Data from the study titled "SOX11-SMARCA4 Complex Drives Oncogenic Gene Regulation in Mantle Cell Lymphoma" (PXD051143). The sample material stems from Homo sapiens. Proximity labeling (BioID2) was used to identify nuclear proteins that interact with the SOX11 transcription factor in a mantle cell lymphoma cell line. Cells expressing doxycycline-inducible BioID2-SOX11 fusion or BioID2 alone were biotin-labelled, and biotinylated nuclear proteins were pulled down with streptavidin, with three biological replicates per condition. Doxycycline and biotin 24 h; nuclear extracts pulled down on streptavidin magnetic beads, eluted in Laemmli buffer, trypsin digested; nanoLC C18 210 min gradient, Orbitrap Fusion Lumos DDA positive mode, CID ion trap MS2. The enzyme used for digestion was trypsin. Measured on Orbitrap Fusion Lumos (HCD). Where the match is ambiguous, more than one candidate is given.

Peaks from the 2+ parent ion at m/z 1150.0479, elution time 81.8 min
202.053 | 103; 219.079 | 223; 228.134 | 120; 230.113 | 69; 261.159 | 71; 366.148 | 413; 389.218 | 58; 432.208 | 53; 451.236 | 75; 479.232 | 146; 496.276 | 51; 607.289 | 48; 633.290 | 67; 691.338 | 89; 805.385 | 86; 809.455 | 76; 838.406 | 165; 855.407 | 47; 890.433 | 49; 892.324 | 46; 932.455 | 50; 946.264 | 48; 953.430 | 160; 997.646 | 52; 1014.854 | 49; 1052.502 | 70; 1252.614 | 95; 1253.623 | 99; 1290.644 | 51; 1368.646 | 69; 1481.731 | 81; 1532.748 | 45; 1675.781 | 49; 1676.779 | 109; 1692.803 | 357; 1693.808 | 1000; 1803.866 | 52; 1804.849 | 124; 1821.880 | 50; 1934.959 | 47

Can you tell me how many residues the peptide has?
20 residues.

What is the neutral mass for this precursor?
A neutral mass of 2298.081 Da follows from (m/z − 1.00728) × 2.

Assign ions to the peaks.
389.218  y3 +NQK
691.338  y6 +STN
838.406  y7 +F
953.430  y8 +D
1052.502  y9 +V
1252.614  y11 +SL
1692.803  y15
219.079  b2 +AM[+15.9949]
366.148  b3 +F
479.232  b4 +L
607.289  b5 +Q
932.455  b8 +PDL
1675.781  y15-NH3
451.236  a4
261.159  internal-FL
1253.623  y11 iso1

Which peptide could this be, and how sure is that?
AM[+15.9949]FLQPDLDSLVDFSTNNQK (confidence 99%)

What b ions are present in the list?
b2, b3, b4, b5 and b8.

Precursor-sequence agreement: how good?
From the calculated m/z, 1150.0492, an error of -1.1 ppm follows.

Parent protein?
Myb-binding protein 1A (MYBBP1A, Q9BQG0), residues 412 to 431.

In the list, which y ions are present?
y3, y6, y7, y8, y9, y11 and y15.